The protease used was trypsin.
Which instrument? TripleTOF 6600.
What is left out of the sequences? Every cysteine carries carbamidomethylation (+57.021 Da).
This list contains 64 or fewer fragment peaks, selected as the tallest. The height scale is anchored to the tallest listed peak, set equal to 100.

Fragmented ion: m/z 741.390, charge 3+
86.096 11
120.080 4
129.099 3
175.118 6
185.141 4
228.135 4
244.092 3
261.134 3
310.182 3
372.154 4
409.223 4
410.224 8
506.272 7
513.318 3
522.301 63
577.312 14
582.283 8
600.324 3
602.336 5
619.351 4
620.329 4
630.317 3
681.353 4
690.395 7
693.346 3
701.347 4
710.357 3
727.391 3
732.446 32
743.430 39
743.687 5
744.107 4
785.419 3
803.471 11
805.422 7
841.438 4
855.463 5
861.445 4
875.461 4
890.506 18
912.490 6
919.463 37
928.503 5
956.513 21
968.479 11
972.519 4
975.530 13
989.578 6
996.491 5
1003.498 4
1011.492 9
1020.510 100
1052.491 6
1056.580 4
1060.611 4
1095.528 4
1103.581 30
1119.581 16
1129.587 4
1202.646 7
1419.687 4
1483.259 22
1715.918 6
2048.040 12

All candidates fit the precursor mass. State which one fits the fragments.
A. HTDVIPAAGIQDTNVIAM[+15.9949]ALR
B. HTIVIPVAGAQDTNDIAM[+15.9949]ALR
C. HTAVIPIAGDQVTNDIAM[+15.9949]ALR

Candidate C: HTAVIPIAGDQVTNDIAM[+15.9949]ALR. Matched ions (b and y): 9 for A, 9 for B and 19 for C.

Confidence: almost certain, 99%
Labelled peaks: {"175.118": "y(1)", "506.272": "y(4)", "577.312": "y(5)", "690.395": "y(6)", "805.422": "y(7)", "919.463": "y(8)", "1020.510": "y(9)", "1119.581": "y(10)", "1419.687": "y(13)", "409.223": "b(4)", "522.301": "b(5)", "619.351": "b(6)", "310.182": "b(6)++", "732.446": "b(7)", "803.471": "b(8)", "975.530": "b(10)", "1103.581": "b(11)", "1202.646": "b(12)", "2048.040": "b(20)", "855.463": "y(8)-CH4SO", "956.513": "y(9)-CH4SO", "1003.498": "y(9)-NH3", "701.347": "y(13)-H2O++", "228.135": "internal QV", "244.092": "internal DQ", "582.283": "internal PIAGDQ", "86.096": "immonium L/I"}